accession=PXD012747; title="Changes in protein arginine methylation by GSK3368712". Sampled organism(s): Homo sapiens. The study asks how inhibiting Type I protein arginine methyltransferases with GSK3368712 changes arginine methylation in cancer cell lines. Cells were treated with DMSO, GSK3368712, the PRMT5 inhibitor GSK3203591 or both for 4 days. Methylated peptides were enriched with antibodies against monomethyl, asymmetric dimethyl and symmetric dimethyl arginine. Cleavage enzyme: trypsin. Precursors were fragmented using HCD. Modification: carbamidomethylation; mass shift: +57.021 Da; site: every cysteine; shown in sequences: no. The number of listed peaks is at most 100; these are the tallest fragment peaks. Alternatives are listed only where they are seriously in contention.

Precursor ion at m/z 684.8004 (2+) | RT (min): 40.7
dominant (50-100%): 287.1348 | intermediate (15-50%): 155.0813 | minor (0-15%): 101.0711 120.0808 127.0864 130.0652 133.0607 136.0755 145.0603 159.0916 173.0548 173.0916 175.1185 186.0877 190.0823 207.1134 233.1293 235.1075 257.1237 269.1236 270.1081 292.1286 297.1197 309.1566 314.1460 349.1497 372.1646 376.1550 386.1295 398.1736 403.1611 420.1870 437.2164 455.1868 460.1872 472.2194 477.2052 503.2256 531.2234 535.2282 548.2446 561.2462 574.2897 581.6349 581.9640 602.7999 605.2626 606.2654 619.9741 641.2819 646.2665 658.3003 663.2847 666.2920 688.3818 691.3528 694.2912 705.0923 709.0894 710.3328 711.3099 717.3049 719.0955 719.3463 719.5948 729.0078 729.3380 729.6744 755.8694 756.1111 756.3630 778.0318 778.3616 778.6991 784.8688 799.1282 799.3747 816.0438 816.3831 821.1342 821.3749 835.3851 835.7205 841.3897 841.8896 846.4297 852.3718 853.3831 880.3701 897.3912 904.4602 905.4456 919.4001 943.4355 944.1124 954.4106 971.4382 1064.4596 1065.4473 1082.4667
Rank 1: AYGQQYWGQPGN
Confidence in the match: secure
Other contenders: none close
Molecular formula: C62H81N17O19
Source protein: Heterogeneous nuclear ribonucleoprotein U-like protein 2 (HNRNPUL2, Q1KMD3)
Location: 672-683
Observed mass: 1367.586 Da
Termini: one end was not made by the enzyme
Residues the ladder does not order: A1-Y2
Fragment assignments: immonium Q (101.0711), int. PG-CO (127.0864), y1 (133.0607), immonium Y (136.0755), int. PG (155.0813), immonium W (159.0916), y2-NH3 (173.0548), int. GQ (186.0877), y2 (190.0823), a2 (207.1134), b2 (235.1075), int. QQ (257.1237), y3-H2O (269.1236), y3-NH3 (270.1081), y3 (287.1348), b3 (292.1286), int. GQQ (314.1460), int. YGQ (349.1497), int. WGQ (372.1646), b4-NH3 (403.1611), b4 (420.1870), y5-NH3 (455.1868), y5 (472.2194), int. YGQQ (477.2052), b5-NH3 (531.2234), int. QYWG (535.2282), b5 (548.2446), int. QQYW (606.2654), y6 (658.3003), b6 (711.3099), b7-NH3 (880.3701), b7 (897.3912), b8 (954.4106), b9-H2O (1064.4596), b9-NH3 (1065.4473), b9 (1082.4667)